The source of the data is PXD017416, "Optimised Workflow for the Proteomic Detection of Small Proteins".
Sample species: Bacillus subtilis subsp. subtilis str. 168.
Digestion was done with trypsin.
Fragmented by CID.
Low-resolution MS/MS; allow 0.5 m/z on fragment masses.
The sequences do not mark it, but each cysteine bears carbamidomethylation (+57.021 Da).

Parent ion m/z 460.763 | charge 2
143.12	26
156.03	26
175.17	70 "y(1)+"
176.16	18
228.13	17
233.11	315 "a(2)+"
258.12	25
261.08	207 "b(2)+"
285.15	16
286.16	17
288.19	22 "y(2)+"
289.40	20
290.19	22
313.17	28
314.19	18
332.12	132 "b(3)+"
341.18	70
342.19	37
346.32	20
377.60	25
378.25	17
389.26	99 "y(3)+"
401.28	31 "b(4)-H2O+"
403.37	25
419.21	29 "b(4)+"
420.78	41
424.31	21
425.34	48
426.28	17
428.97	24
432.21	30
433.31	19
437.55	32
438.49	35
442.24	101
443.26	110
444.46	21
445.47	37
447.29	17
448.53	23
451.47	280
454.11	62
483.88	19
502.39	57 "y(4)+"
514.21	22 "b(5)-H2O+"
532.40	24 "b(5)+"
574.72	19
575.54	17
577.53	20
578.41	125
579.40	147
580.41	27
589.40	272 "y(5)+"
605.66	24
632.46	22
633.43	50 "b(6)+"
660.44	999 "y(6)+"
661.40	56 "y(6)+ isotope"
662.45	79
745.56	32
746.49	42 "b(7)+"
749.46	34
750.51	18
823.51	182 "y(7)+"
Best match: PYASITIR
Assignment confidence: secure
Explained intensity: 57%
Backbone bonds with an ion: 7 of 7
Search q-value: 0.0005
Protein: Dihydroorotase (pyrC, P25995)
Location: 121-128
Protein's organism: Bacillus subtilis
Measured neutral mass: 919.511 Da
Peptide ends: one end was not made by the enzyme
Residues the ladder does not order: none